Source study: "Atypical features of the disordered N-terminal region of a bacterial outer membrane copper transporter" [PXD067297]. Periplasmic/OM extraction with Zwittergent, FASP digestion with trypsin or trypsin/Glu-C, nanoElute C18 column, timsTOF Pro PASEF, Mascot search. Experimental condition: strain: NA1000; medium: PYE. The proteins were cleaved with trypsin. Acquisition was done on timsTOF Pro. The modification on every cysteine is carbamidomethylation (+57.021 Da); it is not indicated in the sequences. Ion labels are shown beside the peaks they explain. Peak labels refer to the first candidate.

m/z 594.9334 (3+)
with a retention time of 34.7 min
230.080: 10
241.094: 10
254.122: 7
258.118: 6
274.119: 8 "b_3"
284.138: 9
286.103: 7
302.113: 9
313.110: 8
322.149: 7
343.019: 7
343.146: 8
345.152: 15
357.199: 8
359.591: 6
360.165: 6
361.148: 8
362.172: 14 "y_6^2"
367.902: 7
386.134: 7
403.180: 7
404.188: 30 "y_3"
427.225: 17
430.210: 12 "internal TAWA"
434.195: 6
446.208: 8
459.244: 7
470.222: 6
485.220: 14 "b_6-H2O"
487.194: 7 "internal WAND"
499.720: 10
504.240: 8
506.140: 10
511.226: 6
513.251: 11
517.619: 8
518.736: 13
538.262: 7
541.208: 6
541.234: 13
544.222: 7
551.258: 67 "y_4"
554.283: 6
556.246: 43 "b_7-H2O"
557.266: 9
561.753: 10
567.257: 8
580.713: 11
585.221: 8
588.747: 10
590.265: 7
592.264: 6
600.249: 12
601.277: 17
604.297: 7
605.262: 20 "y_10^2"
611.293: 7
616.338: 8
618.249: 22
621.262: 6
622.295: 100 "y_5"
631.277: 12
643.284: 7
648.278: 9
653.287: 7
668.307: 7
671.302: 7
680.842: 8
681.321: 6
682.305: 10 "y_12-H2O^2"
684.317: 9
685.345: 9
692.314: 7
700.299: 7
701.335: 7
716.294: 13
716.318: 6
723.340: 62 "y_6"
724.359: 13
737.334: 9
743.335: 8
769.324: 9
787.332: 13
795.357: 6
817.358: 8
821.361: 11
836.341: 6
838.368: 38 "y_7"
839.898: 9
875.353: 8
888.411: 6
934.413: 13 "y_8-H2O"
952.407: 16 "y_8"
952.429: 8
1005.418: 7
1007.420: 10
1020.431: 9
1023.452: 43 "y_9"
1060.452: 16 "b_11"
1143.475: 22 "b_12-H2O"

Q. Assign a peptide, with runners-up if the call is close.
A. AAMAGTAWANDTAFDNR
Confidence in the match: 0.99